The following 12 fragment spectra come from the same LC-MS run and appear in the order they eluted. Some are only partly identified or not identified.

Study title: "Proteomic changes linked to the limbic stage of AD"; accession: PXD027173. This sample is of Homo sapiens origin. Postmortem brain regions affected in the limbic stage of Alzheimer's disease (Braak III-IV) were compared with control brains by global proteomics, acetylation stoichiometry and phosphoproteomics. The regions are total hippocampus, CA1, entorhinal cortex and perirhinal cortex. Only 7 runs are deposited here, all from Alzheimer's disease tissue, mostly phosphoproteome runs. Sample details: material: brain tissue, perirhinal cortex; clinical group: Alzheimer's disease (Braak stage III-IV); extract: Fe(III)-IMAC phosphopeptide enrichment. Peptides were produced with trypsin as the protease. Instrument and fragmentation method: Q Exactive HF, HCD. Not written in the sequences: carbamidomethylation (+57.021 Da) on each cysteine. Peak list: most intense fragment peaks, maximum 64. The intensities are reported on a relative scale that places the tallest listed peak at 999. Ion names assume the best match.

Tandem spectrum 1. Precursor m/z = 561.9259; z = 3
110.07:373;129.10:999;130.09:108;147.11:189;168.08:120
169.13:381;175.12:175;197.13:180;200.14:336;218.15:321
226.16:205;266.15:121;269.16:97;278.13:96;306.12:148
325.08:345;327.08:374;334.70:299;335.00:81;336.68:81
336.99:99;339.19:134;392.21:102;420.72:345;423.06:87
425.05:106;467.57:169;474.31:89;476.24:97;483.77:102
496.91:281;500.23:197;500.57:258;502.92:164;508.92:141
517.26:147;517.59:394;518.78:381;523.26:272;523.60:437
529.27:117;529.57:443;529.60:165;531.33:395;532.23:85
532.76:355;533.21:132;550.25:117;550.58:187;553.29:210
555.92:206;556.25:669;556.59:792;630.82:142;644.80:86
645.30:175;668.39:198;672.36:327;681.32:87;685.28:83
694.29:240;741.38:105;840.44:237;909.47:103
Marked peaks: 556.59 [p-NH3^3 isotope], 556.25 [p-NH3^3], 531.33 [y5], 518.78 [y10^2], 110.07 [imm(H)], 420.72 [y8^2], 334.70 [y6^2], 500.57 [y14^3 isotope], 840.44 [y8], 553.29 [y11-H3PO4^2], 555.92 [p-H2O^3], 668.39 [y6], 500.23 [y14^3], 175.12 [y1], 529.60 [p-H3PO4^3 isotope], 306.12 [b3-NH3], 168.08 [b2-H2O], 529.27 [p-H3PO4^3], 392.21 [y7^2], 474.31 [y4], 681.32 [y13^2]
Plausible peptides:
  QGHGTS(ph)PVGDHGSLVR, 0.98
Modifications: phosphorylation on S6 | Chemical formula: C66H107N24O26P | Error: +1.9 ppm | Taxon: Homo sapiens

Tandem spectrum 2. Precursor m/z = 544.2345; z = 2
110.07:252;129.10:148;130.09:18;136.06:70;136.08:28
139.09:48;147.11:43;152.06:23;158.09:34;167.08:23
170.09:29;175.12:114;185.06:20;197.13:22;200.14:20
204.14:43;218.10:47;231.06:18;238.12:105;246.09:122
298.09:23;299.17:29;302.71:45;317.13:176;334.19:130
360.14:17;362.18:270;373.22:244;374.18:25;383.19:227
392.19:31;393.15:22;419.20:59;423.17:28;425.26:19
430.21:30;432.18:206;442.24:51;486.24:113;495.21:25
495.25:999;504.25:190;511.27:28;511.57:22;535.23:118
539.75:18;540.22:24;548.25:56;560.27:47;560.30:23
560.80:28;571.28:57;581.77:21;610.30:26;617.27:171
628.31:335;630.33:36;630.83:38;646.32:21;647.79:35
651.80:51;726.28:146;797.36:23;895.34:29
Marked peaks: 495.25 [p-H3PO4^2], 628.31 [y6-H3PO4], 362.18 [b3], 110.07 [imm(H)], 373.22 [y3], 383.19 [y7-H3PO4^2], 432.18 [y7^2], 617.27 [b6-H3PO4], 726.28 [y6], 334.19 [a3], 535.23 [p-H2O^2], 175.12 [y1], 419.20 [b4], 571.28 [y5-H3PO4], 548.25 [b5], 442.24 [y4-H3PO4], 158.09 [y1-NH3], 895.34 [b8-H2O], 423.17 [y7-H2O^2], 540.22 [y4], 197.13 [a2]
Plausible peptides:
  (pyro)-QLHGES(ph)PTR, 0.99
Modifications: cyclisation to pyroglutamate on the N-terminus and phosphorylation on S6 | Chemical formula: C42H67N14O18P | Error: +4.5 ppm | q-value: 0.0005 | Taxon: Homo sapiens

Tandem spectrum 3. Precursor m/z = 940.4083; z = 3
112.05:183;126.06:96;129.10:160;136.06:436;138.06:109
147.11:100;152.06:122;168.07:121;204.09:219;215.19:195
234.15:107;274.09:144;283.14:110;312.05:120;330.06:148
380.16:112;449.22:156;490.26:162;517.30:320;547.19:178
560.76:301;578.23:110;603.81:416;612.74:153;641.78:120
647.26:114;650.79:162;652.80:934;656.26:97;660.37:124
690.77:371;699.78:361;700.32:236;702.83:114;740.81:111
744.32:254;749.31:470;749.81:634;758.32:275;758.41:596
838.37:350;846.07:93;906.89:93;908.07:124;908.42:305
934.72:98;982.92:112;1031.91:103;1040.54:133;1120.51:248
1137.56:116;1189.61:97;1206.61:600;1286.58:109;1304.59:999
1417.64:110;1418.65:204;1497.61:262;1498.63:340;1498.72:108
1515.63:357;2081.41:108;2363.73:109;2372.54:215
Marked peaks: 1304.59 [y13], 652.80 [y13^2], 749.81 [b16-H2O^2 isotope], 1206.61 [y13-H3PO4], 749.31 [b16-H2O^2], 603.81 [y13-H3PO4^2], 699.78 [b15-H2O^2], 1515.63 [b16], 838.37 [y8], 1498.63 [b16-H2O isotope], 517.30 [y5], 560.76 [y11^2], 758.32 [b16^2], 1497.61 [b16-H2O], 1120.51 [y11], 129.10 [y1-H2O], 612.74 [b13-H2O^2], 283.14 [int. PGQ], 578.23 [b12^2], 1417.64 [b16-H3PO4], 1286.58 [y13-H2O], 234.15 [y2], 147.11 [y1], 656.26 [b14-H2O^2]
Plausible peptides:
  GSHVHS(ph)GPTSAGSSSVPSPGQPGS(ph)PSVSK, 0.15
  GS(ph)HVHSGPTSAGSSSVPSPGQPGS(ph)PSVSK, 0.10
  GSHVHS(ph)GPTSAGSSSVPS(ph)PGQPGSPSVSK, 0.10
  GSHVHSGPTS(ph)AGSSSVPSPGQPGS(ph)PSVSK, 0.10
The fragments leave the site open.

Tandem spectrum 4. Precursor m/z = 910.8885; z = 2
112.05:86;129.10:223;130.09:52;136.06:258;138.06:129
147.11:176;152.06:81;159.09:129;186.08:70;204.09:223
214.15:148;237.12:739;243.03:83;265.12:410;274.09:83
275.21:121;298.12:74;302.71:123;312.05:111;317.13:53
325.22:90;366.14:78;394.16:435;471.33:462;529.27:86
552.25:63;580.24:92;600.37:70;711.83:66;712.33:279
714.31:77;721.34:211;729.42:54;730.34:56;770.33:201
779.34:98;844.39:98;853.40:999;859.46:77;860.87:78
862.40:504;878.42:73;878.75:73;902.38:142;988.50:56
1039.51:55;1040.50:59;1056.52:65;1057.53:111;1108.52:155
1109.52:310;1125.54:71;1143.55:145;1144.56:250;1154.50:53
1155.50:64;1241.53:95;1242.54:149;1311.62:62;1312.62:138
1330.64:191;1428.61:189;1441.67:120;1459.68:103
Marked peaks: 237.12 [a2], 471.33 [y4], 394.16 [b3], 265.12 [b2], 129.10 [y1-H2O], 147.11 [y1], 1143.55 [y10-H3PO4], 902.38 [p-NH3^2], 159.09 [imm(W)], 275.21 [y2], 1241.53 [y10], 580.24 [b4], 325.22 [int. PVK], 714.31 [y11^2], 600.37 [y5], 1056.52 [y9-H3PO4], 1155.50 [y9 isotope], 552.25 [a4], 729.42 [y6], 1154.50 [y9], 130.09 [y1-NH3]
Plausible peptides:
  TYEWSS(ph)EEEEPVKK, 0.95
Modifications: phosphorylation on S6 | Chemical formula: C77H114N17O32P | Error: +3.9 ppm | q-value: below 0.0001 | Taxon: Homo sapiens

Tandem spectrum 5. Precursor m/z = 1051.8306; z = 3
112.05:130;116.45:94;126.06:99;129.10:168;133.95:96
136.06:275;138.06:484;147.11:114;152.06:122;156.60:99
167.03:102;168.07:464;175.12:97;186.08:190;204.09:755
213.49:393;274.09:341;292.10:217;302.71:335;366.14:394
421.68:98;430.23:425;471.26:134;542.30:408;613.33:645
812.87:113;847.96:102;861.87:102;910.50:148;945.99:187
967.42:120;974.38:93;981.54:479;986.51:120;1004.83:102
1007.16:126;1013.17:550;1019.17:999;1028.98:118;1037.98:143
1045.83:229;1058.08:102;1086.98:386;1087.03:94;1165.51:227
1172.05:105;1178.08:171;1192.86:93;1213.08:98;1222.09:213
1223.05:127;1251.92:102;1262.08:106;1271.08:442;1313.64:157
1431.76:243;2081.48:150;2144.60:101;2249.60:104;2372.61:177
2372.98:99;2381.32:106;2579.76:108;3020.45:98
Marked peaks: 1019.17 [p-H3PO4^3], 613.33 [b7], 981.54 [b11], 1271.08 [y25^2], 430.23 [y4], 542.30 [b6], 1086.98 [y21^2], 1431.76 [b16], 1045.83 [p-H2O^3], 1165.51 [y11], 1222.09 [y25-H3PO4^2], 945.99 [b21-H3PO4^2], 1178.08 [b25^2], 129.10 [y1-H2O], 1313.64 [b28-H3PO4^2], 910.50 [b10], 1037.98 [y21-H3PO4^2], 471.26 [b5], 967.42 [y9], 147.11 [y1], 812.87 [y16-H3PO4^2], 1262.08 [y25-H2O^2], 861.87 [y16^2]
Plausible peptides:
  KAEAAAAPTVAPGPAQPGHVS(ph)PTPATTS(ph)PGEK, 0.80
  KAEAAAAPTVAPGPAQPGHVS(ph)PTPAT(ph)TSPGEK, 0.05
  KAEAAAAPTVAPGPAQPGHVS(ph)PTPATT(ph)SPGEK, 0.05
The fragments leave the site open.
Taxon: Homo sapiens

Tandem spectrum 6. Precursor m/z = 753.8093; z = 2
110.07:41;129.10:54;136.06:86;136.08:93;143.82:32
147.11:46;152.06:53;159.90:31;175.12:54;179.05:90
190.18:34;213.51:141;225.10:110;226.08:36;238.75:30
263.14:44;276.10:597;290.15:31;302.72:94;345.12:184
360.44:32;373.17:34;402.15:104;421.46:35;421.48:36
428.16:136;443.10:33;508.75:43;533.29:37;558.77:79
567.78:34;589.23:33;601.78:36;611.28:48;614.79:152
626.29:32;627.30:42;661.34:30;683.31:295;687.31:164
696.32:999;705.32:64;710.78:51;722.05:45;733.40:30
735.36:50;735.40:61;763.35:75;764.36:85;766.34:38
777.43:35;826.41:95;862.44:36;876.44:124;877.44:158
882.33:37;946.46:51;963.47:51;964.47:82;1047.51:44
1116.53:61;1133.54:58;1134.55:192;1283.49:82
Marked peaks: 276.10 [y2], 345.12 [y3-H3PO4], 876.44 [b7], 136.08 [imm(Y)], 179.05 [y1], 763.35 [b6], 1133.54 [b10-H3PO4], 963.47 [b8], 735.36 [a6], 110.07 [imm(H)], 373.17 [b6-H2O^2], 443.10 [y3], 626.29 [b5]
Plausible peptides:
  YPDHLHISTS(ph)PC, 0.98
Modifications: phosphorylation on S10 | Chemical formula: C62H92N17O23PS | Error: +2.0 ppm | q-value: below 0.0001 | Taxon: Homo sapiens

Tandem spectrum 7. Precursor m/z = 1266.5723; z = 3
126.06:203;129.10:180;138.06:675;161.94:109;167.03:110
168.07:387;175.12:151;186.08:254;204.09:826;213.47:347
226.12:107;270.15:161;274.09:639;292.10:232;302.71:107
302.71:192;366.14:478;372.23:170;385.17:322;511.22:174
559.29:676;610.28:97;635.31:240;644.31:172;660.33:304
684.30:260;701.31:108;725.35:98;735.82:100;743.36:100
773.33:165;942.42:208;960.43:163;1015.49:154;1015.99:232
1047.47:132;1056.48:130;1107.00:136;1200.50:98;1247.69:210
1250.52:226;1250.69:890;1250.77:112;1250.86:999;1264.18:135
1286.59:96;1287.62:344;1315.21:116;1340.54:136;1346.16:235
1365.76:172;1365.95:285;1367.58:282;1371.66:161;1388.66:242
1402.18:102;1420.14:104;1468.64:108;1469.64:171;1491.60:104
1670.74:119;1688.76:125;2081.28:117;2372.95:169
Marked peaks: 559.29 [y5], 1287.62 [y13], 385.17 [int. PATD], 660.33 [y6], 1388.66 [y14], 635.31 [y13-H2O^2], 1015.99 [y21^2 isotope], 942.42 [b11-H2O], 644.31 [y13^2], 960.43 [b11], 270.15 [int. ATP], 1015.49 [y21^2], 175.12 [y1], 1670.74 [b19-H3PO4], 701.31 [b8]
Plausible peptides:
  SATPATDGSATPATDGS(ph)VTPATDGSITPATDGSVTPATDR, 0.25
  SATPATDGSATPAT(ph)DGSVTPATDGSITPATDGSVTPATDR, 0.15
  SATPATDGSAT(ph)PATDGSVTPATDGSITPATDGSVTPATDR, 0.05
  SATPATDGSATPATDGSVT(ph)PATDGSITPATDGSVTPATDR, 0.05
The fragments leave the site open.

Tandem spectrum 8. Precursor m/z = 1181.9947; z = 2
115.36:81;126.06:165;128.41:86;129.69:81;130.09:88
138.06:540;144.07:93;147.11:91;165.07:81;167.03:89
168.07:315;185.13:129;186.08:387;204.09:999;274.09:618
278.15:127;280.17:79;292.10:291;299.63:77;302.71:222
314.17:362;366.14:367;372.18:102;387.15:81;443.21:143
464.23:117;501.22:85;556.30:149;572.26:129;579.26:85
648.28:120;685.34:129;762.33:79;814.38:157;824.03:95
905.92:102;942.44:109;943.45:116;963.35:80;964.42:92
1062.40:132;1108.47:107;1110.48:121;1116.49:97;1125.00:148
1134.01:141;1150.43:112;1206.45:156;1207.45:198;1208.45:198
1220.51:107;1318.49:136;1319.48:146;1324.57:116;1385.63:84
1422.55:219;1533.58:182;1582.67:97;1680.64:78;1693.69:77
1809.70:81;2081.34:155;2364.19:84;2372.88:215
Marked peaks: 314.17 [b3], 1208.45 [y10 2nd isotope], 1207.45 [y10 isotope], 814.38 [b7], 1206.45 [y10], 556.30 [b5], 443.21 [int. AELE], 1062.40 [y8], 185.13 [b2], 685.34 [b6], 278.15 [y2], 648.28 [y5-H3PO4], 464.23 [y3], 943.45 [b8 isotope], 942.44 [b8], 1108.47 [y10-H3PO4], 372.18 [int. ELE], 964.42 [y8-H3PO4], 147.11 [y1], 130.09 [y1-NH3], 501.22 [int. ELEE], 579.26 [y4], 387.15 [int. EEQ], 762.33 [y6-H3PO4]
Plausible peptides:
  IAELEEEQSQGSTTNS(ph)DWMK, 0.98
Modifications: phosphorylation on S16 | Chemical formula: C94H148N25O42PS | Error: +3.2 ppm | Taxon: Homo sapiens

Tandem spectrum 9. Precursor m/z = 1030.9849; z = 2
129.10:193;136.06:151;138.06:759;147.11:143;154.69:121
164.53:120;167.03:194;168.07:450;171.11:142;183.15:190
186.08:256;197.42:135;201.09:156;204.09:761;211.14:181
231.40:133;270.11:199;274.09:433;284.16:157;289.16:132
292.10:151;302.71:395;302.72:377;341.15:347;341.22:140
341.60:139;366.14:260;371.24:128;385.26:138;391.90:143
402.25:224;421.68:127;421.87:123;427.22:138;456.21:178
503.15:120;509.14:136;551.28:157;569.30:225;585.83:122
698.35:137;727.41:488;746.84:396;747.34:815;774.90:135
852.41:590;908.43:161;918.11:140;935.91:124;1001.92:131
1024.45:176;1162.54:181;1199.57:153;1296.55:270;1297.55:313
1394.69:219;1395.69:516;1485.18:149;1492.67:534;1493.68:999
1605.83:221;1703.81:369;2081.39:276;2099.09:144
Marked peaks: 1492.67 [y13], 727.41 [y6], 746.84 [y13^2], 341.15 [b4-H2O], 1297.55 [y11 isotope], 1296.55 [y11], 569.30 [b6], 402.25 [y3], 1394.69 [y13-H3PO4], 270.11 [b3-H2O], 456.21 [b5], 908.43 [y7], 284.16 [int. PVS], 551.28 [b6-H2O], 201.09 [b2], 289.16 [y2]
Plausible peptides:
  AESAPLPVSADDT(ph)PEVLNR, 0.90
Modifications: phosphorylation on T13 | Chemical formula: C84H138N23O35P | Error: +4.3 ppm | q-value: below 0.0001 | Taxon: Homo sapiens

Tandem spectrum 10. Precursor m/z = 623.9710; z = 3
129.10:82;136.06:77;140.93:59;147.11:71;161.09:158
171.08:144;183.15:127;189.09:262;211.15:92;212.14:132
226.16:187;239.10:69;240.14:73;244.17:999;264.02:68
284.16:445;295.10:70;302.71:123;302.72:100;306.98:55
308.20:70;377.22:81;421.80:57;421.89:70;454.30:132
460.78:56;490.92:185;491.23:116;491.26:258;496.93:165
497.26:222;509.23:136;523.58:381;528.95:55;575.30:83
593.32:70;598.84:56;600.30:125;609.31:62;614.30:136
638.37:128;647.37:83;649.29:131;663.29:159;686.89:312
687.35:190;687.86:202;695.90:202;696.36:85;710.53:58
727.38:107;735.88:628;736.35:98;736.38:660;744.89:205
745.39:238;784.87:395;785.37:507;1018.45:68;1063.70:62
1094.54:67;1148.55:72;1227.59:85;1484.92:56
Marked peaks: 244.17 [y2], 736.38 [y13-H3PO4^2 isotope], 735.88 [y13-H3PO4^2], 785.37 [y13^2 isotope], 284.16 [b3-H2O], 784.87 [y13^2], 523.58 [y13^3], 189.09 [b2], 687.86 [y12-H3PO4^2 isotope], 687.35 [y12-H3PO4^2], 226.16 [y2-H2O], 161.09 [a2], 171.08 [b2-H2O], 454.30 [y4], 736.35 [y12^2], 129.10 [y1-H2O], 147.11 [y1], 308.20 [int. LPP], 1094.54 [y9]
Plausible peptides:
  TSLPPIS(ph)PGRYS(ph)PIPK, 0.80
  TSLPPIS(ph)PGRY(ph)SPIPK, 0.05
The fragments leave the site open.
Taxon: Homo sapiens

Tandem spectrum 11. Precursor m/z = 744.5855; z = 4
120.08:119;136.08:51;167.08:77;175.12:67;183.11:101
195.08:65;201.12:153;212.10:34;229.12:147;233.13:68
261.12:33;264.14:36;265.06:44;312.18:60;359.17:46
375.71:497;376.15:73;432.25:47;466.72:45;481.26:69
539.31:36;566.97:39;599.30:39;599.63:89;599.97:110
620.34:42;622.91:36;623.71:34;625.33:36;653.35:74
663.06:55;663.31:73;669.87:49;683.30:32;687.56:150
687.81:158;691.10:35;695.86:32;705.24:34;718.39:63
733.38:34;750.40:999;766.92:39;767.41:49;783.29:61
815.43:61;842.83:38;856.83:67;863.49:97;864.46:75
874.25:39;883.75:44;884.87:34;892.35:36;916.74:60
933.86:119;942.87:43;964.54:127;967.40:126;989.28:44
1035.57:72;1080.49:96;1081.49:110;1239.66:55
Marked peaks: 750.40 [y6], 375.71 [y6^2], 687.81 [y23^4 isotope], 201.12 [a2], 687.56 [y23^4], 229.12 [b2], 964.54 [y8], 120.08 [imm(F)], 863.49 [y7], 653.35 [y5], 376.15 [int. DPY], 1035.57 [y9], 233.13 [int. PY-CO], 175.12 [y1], 312.18 [y2], 1239.66 [y11], 136.08 [imm(Y)], 669.87 [y12^2], 432.25 [y7^2], 620.34 [y11^2], 539.31 [y4], 625.33 [y16^3], 212.10 [int. PN], 733.38 [y6-NH3], 261.12 [int. PY]
Plausible peptides:
  LDPYDS(ph)SEDDKEYVGFATLPNQVHR, 0.40
  LDPYDSS(ph)EDDKEYVGFATLPNQVHR, 0.40
  LDPY(ph)DSSEDDKEYVGFATLPNQVHR, 0.15
  LDPYDSSEDDKEY(ph)VGFATLPNQVHR, 0.05
The fragments leave the site open.
Taxon: Homo sapiens

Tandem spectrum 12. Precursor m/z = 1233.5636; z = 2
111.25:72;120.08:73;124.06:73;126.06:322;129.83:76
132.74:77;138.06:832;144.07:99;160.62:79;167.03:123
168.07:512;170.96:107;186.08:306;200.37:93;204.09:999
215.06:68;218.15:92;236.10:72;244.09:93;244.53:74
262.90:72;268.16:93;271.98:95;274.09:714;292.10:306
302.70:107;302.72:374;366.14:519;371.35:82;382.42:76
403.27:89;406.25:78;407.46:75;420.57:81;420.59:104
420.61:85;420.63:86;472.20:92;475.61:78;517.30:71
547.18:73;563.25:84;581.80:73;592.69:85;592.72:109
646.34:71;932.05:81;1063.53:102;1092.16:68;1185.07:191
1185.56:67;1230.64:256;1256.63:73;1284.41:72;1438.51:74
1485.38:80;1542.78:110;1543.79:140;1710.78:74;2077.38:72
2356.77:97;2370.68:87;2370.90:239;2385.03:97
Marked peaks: 1230.64 [y12], 1543.79 [y15 isotope], 1542.78 [y15], 244.09 [b2], 218.15 [y2], 472.20 [b4], 517.30 [y5]
Plausible peptides:
  NEVEEGVS(ph)PSQPSMDGILDAIAK, 0.85
Modifications: phosphorylation on S8 | Chemical formula: C100H165N26O42PS | Error: +3.8 ppm | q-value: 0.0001 | Taxon: Homo sapiens